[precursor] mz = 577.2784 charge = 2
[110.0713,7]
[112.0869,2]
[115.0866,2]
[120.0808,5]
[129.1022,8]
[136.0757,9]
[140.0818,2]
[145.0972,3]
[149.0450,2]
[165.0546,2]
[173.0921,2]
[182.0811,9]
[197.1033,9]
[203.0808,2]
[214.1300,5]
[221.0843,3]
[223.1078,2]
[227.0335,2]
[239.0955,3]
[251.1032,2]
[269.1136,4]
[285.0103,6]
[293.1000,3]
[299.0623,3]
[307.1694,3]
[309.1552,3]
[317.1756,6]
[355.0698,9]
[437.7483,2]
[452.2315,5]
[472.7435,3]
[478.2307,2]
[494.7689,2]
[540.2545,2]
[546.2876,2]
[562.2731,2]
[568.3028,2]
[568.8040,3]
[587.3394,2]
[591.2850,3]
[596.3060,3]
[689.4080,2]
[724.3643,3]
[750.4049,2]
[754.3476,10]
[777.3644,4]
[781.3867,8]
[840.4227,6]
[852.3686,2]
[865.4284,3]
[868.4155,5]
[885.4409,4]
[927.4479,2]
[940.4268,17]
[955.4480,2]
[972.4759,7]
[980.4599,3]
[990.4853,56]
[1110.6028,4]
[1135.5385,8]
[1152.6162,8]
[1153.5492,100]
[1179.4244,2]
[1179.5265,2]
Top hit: GRWGRQGSSY (very strong)
Modified residues: none | Error: -0.2 ppm | Bonds covered: 5 of 9 | Taxon: Homo sapiens | Neutral mass: 1152.542 Da | Stretches of unproven order: G1-R2, G4-R5, Q6-S8
Ion assignments: imm R-17 112.0869, imm Y 136.0757, y1 182.0811, b2-17 197.1033, b2 214.1300, y2-18 251.1032, y2 269.1136, b5^2 307.1694, b9-17^2 478.2307, y9-17^2 540.2545, b5-17 596.3060, b6-17 724.3643, y7 754.3476, b7-17 781.3867, b8-17 868.4155, b8 885.4409, y8 940.4268, b9-17 955.4480, b9 972.4759, parent 1153.5492
Probably co-isolated: ATDDYFRHK (2+, m/z 576.77): b2 173.0921, y4 587.3394, y5 750.4049, y6 865.4284, y7 980.4599

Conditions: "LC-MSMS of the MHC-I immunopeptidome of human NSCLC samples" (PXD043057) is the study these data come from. organism=Homo sapiens. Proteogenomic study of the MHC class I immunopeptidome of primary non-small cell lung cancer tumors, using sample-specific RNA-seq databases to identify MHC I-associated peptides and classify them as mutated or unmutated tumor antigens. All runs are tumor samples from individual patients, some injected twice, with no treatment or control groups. The sample: material: lung tumor tissue; clinical group: non-small cell lung carcinoma; extract: MHC class I immunoprecipitation (W6/32), eluted peptides. The peptides were measured without protease digestion. The mass spectrometer was orbitrap.